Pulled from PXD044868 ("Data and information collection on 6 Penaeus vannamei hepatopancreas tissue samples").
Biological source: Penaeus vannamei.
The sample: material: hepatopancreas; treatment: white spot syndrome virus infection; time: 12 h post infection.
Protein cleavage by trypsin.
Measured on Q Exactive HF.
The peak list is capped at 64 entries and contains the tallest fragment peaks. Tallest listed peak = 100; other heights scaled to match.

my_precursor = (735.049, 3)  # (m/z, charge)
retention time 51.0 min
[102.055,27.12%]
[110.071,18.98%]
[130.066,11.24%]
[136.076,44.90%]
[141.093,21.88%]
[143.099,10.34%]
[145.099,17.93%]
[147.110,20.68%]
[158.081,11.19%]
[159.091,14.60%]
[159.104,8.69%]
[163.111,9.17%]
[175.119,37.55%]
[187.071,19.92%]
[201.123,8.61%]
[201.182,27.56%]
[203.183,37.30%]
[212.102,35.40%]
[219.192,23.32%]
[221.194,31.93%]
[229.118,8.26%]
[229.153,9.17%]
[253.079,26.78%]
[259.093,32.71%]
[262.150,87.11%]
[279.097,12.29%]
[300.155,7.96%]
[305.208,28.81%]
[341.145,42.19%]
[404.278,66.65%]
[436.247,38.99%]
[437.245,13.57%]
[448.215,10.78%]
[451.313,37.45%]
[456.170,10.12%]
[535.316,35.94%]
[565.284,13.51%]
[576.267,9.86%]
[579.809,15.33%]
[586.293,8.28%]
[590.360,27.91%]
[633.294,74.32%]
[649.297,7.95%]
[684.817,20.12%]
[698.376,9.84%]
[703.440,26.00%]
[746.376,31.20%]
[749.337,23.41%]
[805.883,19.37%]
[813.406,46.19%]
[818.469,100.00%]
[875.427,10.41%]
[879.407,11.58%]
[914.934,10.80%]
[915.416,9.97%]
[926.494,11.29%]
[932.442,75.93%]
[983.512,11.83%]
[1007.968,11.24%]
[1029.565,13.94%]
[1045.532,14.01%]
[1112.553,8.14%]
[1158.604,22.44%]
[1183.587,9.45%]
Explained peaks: 102.055 (immonium E), 159.091 (immonium W), 175.119 (y1), 187.071 (int GE), 201.123 (int LD-CO), 212.102 (int PN), 229.118 (int LD), 262.150 (y2), 300.155 (int EIG), 341.145 (int PNE), 404.278 (b1), 448.215 (y4), 456.170 (int DPNE), 576.267 (y5), 590.360 (b2), 633.294 (y6), 684.817 (y13-NH3++), 703.440 (b3), 746.376 (y7), 818.469 (b4), 875.427 (y8), 915.416 (y9-NH3), 932.442 (y9), 1029.565 (b6), 1045.532 (y10), 1158.604 (b7)
Candidate: (+304.21)-VWLDPNEIGEIGQAN(+0.98)SR
How sure: 98%
Lower-ranked matches: none
Mods: an iTRAQ 8-plex tag on the N-terminus and deamidation on N15
Elemental formula: C89[13C]7H151N26[15N]O32
Explained intensity: 52%
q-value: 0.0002
Taxon: Penaeus vannamei
Precursor neutral mass: 2202.125 Da